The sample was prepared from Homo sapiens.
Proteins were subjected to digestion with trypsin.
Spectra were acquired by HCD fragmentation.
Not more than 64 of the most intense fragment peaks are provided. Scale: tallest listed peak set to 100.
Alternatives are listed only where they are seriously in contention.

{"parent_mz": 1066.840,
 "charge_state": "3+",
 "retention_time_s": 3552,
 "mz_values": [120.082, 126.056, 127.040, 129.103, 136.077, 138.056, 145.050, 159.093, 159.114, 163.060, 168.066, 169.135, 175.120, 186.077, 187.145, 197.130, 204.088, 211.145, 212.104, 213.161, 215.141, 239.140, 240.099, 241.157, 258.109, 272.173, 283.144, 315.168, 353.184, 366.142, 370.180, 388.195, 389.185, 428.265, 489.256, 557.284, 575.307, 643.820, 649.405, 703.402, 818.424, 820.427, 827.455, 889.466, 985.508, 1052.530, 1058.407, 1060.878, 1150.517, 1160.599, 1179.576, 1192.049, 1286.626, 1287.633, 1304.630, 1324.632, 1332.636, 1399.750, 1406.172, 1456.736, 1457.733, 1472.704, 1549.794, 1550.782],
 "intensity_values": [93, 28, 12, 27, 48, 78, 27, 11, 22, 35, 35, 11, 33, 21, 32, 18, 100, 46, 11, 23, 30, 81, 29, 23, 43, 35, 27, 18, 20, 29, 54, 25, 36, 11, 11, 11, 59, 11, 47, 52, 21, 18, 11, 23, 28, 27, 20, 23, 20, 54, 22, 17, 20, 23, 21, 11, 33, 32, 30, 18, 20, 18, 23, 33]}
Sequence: [Acetyl]-TLMFGSYLDDEKNWGLSFYADKPETTK (high)
Modified residues: acetylation on the N-terminus
Elemental formula: C146H212N32O47S
Matched intensity: 36%
Cleavages seen: 9 of 26
Protein match: Alpha-1-acid glycoprotein 2 (ORM2, P19652)
Measured neutral mass: 3197.498 Da
Ion assignments: F immonium 120.08, b2-H2O 239.14, y5 575.31, b3-H2O 370.18, y6 703.40, Y immonium 136.08, y23++ 1332.64, y24++ 1406.17, y9 1052.53, y1-H2O 129.10, b3 388.20, y11 isotope 1287.63, y8 889.47, y7 818.42, y13 isotope 1457.73, y11 1286.63, internal-ADK 315.17, y13 1456.74, W immonium 159.09, y11++ 643.82